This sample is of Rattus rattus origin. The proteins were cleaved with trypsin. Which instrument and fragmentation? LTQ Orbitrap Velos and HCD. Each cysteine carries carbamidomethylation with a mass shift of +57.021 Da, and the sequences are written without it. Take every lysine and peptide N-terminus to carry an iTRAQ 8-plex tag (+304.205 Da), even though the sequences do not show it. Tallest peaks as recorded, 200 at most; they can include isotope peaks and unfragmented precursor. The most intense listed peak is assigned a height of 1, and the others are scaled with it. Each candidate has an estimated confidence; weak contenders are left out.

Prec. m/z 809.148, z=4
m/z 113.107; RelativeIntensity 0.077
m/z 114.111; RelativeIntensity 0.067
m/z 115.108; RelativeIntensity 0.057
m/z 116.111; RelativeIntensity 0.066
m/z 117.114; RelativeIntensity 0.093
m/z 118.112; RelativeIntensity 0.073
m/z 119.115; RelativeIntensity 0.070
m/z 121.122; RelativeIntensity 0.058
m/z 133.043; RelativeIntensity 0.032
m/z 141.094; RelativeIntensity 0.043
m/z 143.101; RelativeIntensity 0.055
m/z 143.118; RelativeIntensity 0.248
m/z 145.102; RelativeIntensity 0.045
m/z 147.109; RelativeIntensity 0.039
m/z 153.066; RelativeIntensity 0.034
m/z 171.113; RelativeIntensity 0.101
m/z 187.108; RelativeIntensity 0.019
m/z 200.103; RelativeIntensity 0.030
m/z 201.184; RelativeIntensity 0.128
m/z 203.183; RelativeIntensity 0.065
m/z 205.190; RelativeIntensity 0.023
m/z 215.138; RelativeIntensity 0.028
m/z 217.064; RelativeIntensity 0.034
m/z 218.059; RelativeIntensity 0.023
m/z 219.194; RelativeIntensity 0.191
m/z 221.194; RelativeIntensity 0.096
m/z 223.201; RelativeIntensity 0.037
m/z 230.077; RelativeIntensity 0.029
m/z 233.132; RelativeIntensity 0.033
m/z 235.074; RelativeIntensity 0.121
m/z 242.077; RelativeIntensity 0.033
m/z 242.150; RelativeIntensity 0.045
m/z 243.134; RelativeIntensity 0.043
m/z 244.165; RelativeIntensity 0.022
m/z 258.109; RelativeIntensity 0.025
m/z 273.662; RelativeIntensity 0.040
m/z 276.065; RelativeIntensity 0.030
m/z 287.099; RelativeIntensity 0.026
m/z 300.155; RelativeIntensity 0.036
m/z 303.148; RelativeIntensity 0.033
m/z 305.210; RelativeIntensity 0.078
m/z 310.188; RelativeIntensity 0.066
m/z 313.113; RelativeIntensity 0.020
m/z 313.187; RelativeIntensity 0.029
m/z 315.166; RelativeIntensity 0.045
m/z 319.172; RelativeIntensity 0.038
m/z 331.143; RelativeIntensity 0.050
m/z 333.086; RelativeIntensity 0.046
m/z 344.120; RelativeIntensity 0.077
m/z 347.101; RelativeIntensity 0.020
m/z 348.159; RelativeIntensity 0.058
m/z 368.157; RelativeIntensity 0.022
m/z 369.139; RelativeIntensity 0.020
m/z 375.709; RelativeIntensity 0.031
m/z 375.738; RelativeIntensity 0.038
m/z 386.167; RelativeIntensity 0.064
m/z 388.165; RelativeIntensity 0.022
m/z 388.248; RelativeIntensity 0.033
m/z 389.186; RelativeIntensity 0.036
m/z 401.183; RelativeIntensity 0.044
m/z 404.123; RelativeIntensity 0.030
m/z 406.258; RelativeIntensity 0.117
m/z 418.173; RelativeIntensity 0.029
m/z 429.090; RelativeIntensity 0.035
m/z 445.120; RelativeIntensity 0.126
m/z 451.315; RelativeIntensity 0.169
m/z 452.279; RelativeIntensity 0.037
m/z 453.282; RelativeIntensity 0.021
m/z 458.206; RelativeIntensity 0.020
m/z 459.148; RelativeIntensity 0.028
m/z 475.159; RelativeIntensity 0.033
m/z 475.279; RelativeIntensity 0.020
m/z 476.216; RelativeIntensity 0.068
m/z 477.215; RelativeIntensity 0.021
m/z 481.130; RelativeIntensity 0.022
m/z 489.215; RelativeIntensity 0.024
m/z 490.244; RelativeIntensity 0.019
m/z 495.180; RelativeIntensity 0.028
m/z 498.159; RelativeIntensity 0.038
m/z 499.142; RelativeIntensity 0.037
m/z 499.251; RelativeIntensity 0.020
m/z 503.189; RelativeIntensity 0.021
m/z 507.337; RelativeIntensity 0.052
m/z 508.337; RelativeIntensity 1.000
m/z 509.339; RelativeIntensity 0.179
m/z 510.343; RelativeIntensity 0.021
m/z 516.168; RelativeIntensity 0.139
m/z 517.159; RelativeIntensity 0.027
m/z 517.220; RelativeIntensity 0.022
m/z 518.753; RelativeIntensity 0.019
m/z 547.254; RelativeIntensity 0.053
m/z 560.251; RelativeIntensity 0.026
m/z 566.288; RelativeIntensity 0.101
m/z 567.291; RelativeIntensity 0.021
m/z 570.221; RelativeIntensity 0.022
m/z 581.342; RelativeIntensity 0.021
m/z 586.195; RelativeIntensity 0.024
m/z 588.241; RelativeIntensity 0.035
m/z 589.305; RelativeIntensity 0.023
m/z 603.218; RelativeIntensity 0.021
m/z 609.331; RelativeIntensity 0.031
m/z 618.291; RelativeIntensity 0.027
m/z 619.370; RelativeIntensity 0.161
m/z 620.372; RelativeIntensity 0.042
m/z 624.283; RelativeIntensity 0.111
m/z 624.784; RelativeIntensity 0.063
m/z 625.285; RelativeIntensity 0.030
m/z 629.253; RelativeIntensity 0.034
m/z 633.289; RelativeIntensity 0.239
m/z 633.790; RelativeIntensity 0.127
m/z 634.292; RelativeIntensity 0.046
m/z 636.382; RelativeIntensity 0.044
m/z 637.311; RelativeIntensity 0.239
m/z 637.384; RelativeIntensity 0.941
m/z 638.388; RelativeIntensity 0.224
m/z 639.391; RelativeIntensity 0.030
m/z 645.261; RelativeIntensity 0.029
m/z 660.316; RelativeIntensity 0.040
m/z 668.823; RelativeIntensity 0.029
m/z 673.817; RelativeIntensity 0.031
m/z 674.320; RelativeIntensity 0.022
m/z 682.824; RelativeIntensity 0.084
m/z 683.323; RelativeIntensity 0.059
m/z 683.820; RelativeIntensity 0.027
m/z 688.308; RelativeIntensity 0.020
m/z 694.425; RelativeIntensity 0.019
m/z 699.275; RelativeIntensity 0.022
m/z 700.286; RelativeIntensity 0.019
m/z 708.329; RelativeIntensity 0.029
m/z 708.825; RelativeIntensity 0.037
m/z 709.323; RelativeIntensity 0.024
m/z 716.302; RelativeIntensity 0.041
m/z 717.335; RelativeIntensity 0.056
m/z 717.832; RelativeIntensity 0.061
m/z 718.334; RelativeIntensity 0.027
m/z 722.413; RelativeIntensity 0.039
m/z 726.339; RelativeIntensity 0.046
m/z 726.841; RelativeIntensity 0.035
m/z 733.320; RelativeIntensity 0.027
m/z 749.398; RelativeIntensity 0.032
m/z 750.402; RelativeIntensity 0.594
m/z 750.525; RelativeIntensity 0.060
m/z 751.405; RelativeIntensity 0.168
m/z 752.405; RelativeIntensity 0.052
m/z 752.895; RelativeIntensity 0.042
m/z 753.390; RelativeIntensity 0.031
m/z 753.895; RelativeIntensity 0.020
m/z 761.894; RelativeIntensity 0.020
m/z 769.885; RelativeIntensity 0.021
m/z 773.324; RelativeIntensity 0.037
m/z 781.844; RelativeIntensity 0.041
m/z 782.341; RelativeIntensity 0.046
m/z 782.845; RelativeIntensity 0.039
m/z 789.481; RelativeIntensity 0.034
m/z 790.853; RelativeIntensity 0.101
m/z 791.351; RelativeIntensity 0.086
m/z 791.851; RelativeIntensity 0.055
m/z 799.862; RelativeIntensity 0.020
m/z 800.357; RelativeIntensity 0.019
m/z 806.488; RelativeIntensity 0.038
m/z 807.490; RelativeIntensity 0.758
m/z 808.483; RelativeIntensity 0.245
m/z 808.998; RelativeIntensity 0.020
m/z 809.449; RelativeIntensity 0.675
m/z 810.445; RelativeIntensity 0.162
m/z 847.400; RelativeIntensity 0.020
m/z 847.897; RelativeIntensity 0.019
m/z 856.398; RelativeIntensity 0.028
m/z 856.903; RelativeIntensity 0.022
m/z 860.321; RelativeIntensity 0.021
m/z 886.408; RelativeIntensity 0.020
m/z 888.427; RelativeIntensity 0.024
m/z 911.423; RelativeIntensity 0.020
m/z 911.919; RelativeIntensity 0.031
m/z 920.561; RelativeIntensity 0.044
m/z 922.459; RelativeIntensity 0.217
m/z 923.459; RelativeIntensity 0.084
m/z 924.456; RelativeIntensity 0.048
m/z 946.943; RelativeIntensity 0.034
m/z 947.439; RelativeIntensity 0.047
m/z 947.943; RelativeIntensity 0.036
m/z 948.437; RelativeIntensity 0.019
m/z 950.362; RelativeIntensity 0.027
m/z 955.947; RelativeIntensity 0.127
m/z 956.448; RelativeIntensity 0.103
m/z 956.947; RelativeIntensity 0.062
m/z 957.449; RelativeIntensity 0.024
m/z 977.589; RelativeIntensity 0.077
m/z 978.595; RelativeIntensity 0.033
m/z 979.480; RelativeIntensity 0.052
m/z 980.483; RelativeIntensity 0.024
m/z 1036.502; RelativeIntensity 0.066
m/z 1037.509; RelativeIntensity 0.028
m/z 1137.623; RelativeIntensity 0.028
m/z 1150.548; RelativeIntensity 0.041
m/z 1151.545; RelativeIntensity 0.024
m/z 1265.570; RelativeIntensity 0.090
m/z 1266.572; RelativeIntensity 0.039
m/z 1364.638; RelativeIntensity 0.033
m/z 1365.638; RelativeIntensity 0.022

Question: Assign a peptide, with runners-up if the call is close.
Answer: TCAIGDGGNDVSM(ox)IQAADCGIGIEGK
Estimated probability: 99%

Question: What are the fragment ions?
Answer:
ion	m/z
y2	508.34
y3	637.38
y5	807.49
b4	750.40
int. IG-CO	143.12
y5+i	808.48
y3+i	638.39
b6	922.46
y2+i	509.34
y1	451.32
b4+i	751.41
y3-H2O	619.37
int. SM(ox)	235.07
b1	406.26
int. IG	171.11
b2	566.29
reporter	117.11
b10	1265.57
b6+i	923.46
tag ion	305.21
reporter	113.11
y7	977.59
int. DGGN	344.12
reporter	118.11
reporter	119.12
int. SM(ox)IQ	476.22
reporter	114.11
reporter	116.11
b8	1036.50
y3-H2O²⁺	310.19
int. GNDV	386.17
int. SM(ox)I	348.16
reporter	121.12
reporter	115.11
b7	979.48
b4+2i	752.41
int. CGI	331.14
b6+2i	924.46
int. DCG	333.09
int. IQ	242.15
y6	920.56
int. IE	243.13
y3-H2O+i	620.37
y12-H2O²⁺	752.90
b9	1150.55
b10+i	1266.57
a4	722.41
y4²⁺	375.74
y6-NH3²⁺	452.28
int. GIE	300.16
int. M(ox)IQ	389.19
y5-H2O	789.48
int. SM(ox)-H2O	217.06
b11	1364.64
y7+i	978.60
imm. C(cam)	133.04
y12-H2O²⁺+i	753.39
a3	609.33
int. QA	200.10
y3+2i	639.39
int. ADCG	404.12
int. DC	276.07
int. ND	230.08
int. IQA	313.19
y8	1137.62
int. IE-CO	215.14
b8+i	1037.51
int. GND	287.10
int. AAD	258.11
b7+i	980.48
b9+i	1151.55
int. CG	218.06
int. CGIG	388.17
b11+i	1365.64
int. SM(ox)IQ+i	477.22
b2+i	567.29
y2+2i	510.34
y12-H2O²⁺+2i	753.90
int. ADC	347.10
y12²⁺	761.89
int. VS	187.11

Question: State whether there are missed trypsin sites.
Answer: No missed cleavages.

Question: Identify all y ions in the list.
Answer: y1, y2, y3, y4, y5, y6, y7, y8 and y12.